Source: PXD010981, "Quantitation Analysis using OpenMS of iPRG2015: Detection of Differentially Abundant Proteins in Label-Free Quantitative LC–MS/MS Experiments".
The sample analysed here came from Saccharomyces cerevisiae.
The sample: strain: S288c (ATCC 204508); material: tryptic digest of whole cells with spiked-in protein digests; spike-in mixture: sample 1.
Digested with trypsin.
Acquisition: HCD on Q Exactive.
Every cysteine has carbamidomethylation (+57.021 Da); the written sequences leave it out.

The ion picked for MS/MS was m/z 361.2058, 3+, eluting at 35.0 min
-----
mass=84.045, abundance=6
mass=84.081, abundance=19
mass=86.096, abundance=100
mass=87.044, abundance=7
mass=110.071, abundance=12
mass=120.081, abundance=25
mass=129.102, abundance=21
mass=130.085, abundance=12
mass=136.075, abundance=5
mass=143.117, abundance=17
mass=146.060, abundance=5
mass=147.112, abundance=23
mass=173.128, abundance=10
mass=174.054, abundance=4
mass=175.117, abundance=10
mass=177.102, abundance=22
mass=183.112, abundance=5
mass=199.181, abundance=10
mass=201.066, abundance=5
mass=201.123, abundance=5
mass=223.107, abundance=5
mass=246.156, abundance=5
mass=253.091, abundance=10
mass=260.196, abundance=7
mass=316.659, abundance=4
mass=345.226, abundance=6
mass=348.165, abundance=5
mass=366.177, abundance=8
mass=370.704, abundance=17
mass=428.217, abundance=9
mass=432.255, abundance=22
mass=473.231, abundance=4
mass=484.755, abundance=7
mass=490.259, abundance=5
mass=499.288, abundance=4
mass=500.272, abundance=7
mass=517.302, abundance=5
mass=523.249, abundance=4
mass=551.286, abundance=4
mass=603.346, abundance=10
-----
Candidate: LLDHLQNTK
Match confidence: 99%
Close rivals: none
Molecular formula: C47H80N14O15
Calculated monoisotopic mass: 1080.5928 Da
Error: +2.6 ppm
Intensity explained: 58%
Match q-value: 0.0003
Species: Saccharomyces cerevisiae
Assigned peaks:
-----
mass=84.045, abundance=6, ion=Q-NH3 immonium
mass=84.081, abundance=19, ion=K-NH3 immonium
mass=86.096, abundance=100, ion=L/I immonium
mass=87.044, abundance=7, ion=?
mass=110.071, abundance=12, ion=H immonium
mass=120.081, abundance=25, ion=?
mass=129.102, abundance=21, ion=y1-H2O
mass=130.085, abundance=12, ion=y1-NH3
mass=136.075, abundance=5, ion=?
mass=143.117, abundance=17, ion=?
mass=146.060, abundance=5, ion=?
mass=147.112, abundance=23, ion=y1
mass=173.128, abundance=10, ion=?
mass=174.054, abundance=4, ion=?
mass=175.117, abundance=10, ion=?
mass=177.102, abundance=22, ion=?
mass=183.112, abundance=5, ion=?
mass=199.181, abundance=10, ion=a2
mass=201.066, abundance=5, ion=?
mass=201.123, abundance=5, ion=?
mass=223.107, abundance=5, ion=?
mass=246.156, abundance=5, ion=?
mass=253.091, abundance=10, ion=internal-DH
mass=260.196, abundance=7, ion=?
mass=316.659, abundance=4, ion=?
mass=345.226, abundance=6, ion=?
mass=348.165, abundance=5, ion=?
mass=366.177, abundance=8, ion=internal-LDH
mass=370.704, abundance=17, ion=y6^2+
mass=428.217, abundance=9, ion=y7^2+
mass=432.255, abundance=22, ion=?
mass=473.231, abundance=4, ion=y4-NH3
mass=484.755, abundance=7, ion=y8^2+
mass=490.259, abundance=5, ion=y4
mass=499.288, abundance=4, ion=?
mass=500.272, abundance=7, ion=?
mass=517.302, abundance=5, ion=?
mass=523.249, abundance=4, ion=?
mass=551.286, abundance=4, ion=?
mass=603.346, abundance=10, ion=y5
-----